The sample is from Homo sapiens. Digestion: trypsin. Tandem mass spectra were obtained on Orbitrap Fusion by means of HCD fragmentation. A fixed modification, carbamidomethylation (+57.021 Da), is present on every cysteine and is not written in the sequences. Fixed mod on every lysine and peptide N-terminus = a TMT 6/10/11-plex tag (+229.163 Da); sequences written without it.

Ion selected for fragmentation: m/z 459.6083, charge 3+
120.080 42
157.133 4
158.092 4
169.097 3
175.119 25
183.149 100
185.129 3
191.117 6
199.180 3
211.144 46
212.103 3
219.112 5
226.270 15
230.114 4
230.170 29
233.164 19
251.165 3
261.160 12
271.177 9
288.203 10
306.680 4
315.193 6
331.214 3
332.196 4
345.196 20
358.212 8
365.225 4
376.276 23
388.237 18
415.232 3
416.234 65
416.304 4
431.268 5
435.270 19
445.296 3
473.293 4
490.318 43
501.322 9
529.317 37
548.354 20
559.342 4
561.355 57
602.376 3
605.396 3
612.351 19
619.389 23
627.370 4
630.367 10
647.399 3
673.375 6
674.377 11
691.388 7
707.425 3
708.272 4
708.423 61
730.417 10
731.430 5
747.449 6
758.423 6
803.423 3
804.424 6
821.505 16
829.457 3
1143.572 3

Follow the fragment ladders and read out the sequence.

The neutral mass is 1375.803 Da for the 3+ precursor at m/z 459.6083.

Series: y; read from: C-terminus; start: water plus a proton (19.018):
y1 175.119: +156.101 = R
y2 288.203: +113.084 = L/I
y3 435.270: +147.067 = F
y4 548.354: +113.084 = L/I
y5 619.389: +71.035 = A
y6 747.449: +128.060 = Q
The whole peptide (MH+) lies 629.36 above the last y ion, matching a gap, not read here

b series, N-terminal residue first, counted from a proton (1.007):
b1 345.196: +344.189 = D with the terminal +229.16
b2 416.234: +71.038 = A
b3 529.317: +113.083 = L/I
b4 630.367: +101.050 = T
b5 758.423: +128.056 = Q
b6 829.457: +71.034 = A

Answer: the peptide is DAITQALFLR, with calculated mass 1375.803 Da. Caveat: nothing in these steps tells L from I.

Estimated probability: 0.99
Assigned peaks:
* 120.080 = imm F
* 158.092 = y1-NH3
* 175.119 = y1
* 230.170 = intact tag
* 271.177 = y2-NH3
* 288.203 = y2
* 332.196 = internal-ALF
* 345.196 = b1
* 388.237 = a2
* 416.234 = b2
* 435.270 = y3
* 501.322 = a3
* 529.317 = b3
* 548.354 = y4
* 612.351 = b4-H2O
* 619.389 = y5
* 630.367 = b4
* 730.417 = y6-NH3
* 747.449 = y6
* 758.423 = b5
* 829.457 = b6